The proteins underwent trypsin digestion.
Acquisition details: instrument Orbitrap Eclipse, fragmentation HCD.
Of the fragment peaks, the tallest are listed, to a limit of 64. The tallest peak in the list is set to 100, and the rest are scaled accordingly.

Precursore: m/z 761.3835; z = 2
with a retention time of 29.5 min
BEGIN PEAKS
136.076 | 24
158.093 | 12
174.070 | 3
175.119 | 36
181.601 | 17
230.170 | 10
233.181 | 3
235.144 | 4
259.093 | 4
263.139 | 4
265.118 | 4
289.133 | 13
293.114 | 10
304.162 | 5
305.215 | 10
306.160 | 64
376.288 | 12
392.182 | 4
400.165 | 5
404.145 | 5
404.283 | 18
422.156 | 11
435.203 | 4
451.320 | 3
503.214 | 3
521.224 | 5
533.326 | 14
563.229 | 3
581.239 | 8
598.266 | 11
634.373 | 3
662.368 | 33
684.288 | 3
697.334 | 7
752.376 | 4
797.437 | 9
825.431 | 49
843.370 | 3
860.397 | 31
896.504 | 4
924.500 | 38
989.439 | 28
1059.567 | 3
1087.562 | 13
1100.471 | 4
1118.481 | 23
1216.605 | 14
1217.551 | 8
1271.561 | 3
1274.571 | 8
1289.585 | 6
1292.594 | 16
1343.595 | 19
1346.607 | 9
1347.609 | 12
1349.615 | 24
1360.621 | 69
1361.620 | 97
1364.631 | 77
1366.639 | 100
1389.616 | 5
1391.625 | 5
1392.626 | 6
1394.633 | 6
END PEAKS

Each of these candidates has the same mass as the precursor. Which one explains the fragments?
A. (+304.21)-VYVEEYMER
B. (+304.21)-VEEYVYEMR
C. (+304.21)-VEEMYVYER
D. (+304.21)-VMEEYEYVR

(+304.21)-VEEYVYEMR, option B. b and y ions matched to peaks: 8 for A, 15 for B, 8 for C and 3 for D.

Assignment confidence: confident
Fragment annotation: 136.076: immonium Y, 158.093: y(1)-NH3, 175.119: y(1), 235.144: int. YV-CO, 259.093: int. EE, 263.139: int. YV, 265.118: int. EY-CO, 289.133: y(2)-NH3, 293.114: int. EY, 305.215: whole tag, 306.160: y(2), 376.288: a(1), 392.182: int. EYV, 404.145: int. EEY-H2O, 404.283: b(1), 422.156: int. EEY, 435.203: y(3), 521.224: int. EEYV, 533.326: b(2), 581.239: y(4)-NH3, 598.266: y(4), 634.373: a(3), 662.368: b(3), 697.334: y(5), 752.376: parent-H2O++, 797.437: a(4), 825.431: b(4), 843.370: y(6)-NH3, 860.397: y(6), 896.504: a(5), 924.500: b(5), 989.439: y(7), 1059.567: a(6), 1087.562: b(6), 1100.471: y(8)-H2O, 1118.481: y(8), 1216.605: b(7)